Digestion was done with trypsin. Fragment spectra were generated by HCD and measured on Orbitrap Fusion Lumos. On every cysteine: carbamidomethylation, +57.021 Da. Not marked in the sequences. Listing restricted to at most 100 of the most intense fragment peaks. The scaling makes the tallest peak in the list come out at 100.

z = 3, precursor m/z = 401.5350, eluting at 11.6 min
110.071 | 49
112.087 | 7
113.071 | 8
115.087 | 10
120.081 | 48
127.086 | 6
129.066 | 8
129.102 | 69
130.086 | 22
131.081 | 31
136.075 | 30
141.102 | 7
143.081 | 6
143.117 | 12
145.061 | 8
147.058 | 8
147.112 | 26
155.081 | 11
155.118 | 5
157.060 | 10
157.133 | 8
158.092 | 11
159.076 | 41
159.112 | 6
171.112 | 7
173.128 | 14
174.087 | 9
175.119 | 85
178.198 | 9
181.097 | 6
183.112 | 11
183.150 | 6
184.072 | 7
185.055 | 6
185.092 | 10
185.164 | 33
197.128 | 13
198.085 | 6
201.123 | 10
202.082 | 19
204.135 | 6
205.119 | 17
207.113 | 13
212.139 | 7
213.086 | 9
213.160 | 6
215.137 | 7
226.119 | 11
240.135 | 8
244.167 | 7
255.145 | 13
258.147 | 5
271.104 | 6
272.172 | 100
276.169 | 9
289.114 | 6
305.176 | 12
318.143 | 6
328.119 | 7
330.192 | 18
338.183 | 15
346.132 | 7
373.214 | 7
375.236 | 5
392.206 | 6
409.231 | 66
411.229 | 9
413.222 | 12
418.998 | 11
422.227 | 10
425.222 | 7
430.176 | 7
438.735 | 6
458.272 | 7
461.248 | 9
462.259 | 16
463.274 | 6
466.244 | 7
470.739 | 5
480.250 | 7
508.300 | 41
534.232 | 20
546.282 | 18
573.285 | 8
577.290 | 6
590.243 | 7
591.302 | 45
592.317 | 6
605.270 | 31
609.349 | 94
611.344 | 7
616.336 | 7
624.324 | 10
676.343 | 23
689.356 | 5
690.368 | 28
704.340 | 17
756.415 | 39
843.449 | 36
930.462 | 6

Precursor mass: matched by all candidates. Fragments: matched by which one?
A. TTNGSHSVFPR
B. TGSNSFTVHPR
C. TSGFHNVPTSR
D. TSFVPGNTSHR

Answer: B
Matched fragment ions of the b and y series: 2 for A, 11 for B, 1 for C and 1 for D.

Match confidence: almost certain
Ions assigned:
- 110.071: Imm-H
- 112.087: Imm-R-NH3
- 120.081: Imm-F
- 131.081: a_2
- 145.061: int GS
- 158.092: y_1-NH3
- 159.076: b_2
- 173.128: int TV-CO
- 174.087: int SN-CO
- 175.119: y_1
- 183.112: int TV-H2O
- 184.072: int SN-H2O
- 201.123: int TV
- 202.082: int SN
- 205.119: y_3++
- 255.145: y_2-NH3
- 271.104: int SNS-H2O
- 272.172: y_2
- 289.114: int SNS
- 305.176: y_5++
- 338.183: int TVH
- 392.206: y_3-NH3
- 409.231: y_3
- 413.222: y_7-H2O++
- 422.227: y_7++
- 470.739: y_8-NH3++
- 508.300: y_4
- 592.317: y_5-NH3
- 609.349: y_5
- 756.415: y_6
- 843.449: y_7